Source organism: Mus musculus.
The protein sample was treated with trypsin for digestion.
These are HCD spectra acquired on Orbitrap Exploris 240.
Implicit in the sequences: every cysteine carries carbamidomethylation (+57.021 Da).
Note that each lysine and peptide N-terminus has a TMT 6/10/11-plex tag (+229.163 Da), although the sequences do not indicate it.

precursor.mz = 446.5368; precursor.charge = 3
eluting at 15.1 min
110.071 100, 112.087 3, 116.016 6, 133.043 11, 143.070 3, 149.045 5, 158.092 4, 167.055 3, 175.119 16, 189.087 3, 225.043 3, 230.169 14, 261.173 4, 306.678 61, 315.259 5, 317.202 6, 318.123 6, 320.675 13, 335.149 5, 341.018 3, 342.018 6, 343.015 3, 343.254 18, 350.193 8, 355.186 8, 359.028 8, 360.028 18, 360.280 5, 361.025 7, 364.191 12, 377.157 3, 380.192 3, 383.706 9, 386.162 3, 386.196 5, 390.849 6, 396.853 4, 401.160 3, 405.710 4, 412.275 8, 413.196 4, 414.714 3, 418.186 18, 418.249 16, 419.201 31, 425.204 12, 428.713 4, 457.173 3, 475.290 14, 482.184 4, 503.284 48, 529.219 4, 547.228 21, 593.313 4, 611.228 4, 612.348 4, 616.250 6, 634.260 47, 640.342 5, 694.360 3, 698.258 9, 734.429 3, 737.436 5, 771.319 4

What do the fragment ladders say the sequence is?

The precursor at m/z 446.5368 with charge 3+ has a neutral mass of 1336.589 Da.

The y ions, taken from the C-terminus, build up from water plus a proton (19.018):
y1 175.119: +156.101 = R
y2 335.149: +160.030 = C(+57.02)
y3 482.184: +147.035 = M(+15.99)
y4 611.228: +129.044 = E
y5 698.258: +87.030 = S
Delta mass, final y ion to intact peptide (MH+): 639.34 = a gap, left open

The b-ion series, read from the N-terminus, with a start of 1.007 (one proton):
b1 343.254: +342.247 = L/I with the terminal +229.16
b2 503.284: +160.030 = C(+57.02)
b3 640.342: +137.058 = H

Assigned peptide LCHSEM(ox)CR, theoretical mass 1336.589 Da. These steps cannot tell L from I.

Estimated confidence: 0.99
Fragment assignments:
175.119 → y1 +R
335.149 → y2 +C
482.184 → y3 +M(ox)
611.228 → y4 +E
698.258 → y5 +S
343.254 → b1 +L
503.284 → b2 +C
640.342 → b3 +H
320.675 → b3++
364.191 → b4++ +S
428.713 → b5++ +E
158.092 → y1-NH3
318.123 → y2-NH3
418.186 → y3-CH4SO
547.228 → y4-CH4SO
634.260 → y5-CH4SO
771.319 → y6-CH4SO
355.186 → b4-H2O++
315.259 → a1
475.290 → a2
612.348 → a3
425.204 → prec-CH4SO+++
110.071 → imm. H
112.087 → imm. R-NH3
133.043 → imm. C(cam)
230.169 → intact tag